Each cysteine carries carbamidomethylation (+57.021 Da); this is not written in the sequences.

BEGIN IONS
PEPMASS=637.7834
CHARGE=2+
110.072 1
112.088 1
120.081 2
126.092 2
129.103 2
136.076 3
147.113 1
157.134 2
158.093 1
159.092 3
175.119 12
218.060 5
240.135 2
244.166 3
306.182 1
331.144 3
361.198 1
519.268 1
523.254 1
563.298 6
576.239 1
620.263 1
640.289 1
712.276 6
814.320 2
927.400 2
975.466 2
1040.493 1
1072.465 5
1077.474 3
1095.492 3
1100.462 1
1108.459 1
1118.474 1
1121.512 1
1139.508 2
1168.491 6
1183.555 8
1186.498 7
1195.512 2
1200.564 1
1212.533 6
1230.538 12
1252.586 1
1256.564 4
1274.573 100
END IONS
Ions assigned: y1 = 175.12; y2 = 361.20; y4 = 563.30; b2 = 218.06; b3 = 331.14; b6 = 712.28; b9 = 1100.46; y1-NH3 = 158.09; y6-NH3 = 814.32; y7-NH3 = 927.40; y8-NH3 = 1040.49; a9 = 1072.47; p = 1274.57; R-NH3 immonium = 112.09; W immonium = 159.09
Sequences that fit: {"GCLLMDTTWR and a sodium ion in place of a proton (+21.982 Da), position not fixed by the fragments": "90%"}
Organism: Sordaria macrospora

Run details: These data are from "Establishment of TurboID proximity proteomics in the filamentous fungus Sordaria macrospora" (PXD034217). The sample originates from Sordaria macrospora. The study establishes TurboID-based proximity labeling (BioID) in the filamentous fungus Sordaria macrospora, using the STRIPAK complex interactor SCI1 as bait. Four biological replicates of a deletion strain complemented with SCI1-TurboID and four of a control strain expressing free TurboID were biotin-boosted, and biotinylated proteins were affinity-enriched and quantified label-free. The sample: material: mycelium; medium: Sordaria Westergaard's medium with 50 nM biotin and 40 mg/L arginine; time: 4 days growth; treatment: biotin boost 10 µM, 30 min; extract: biotin affinity purification (Strep-Tactin). Protease for the digest: trypsin. The measurements were made on Q Exactive HF. The peak lists were processed by MaxQuant, which moves fragments of known charge to their 1+ m/z.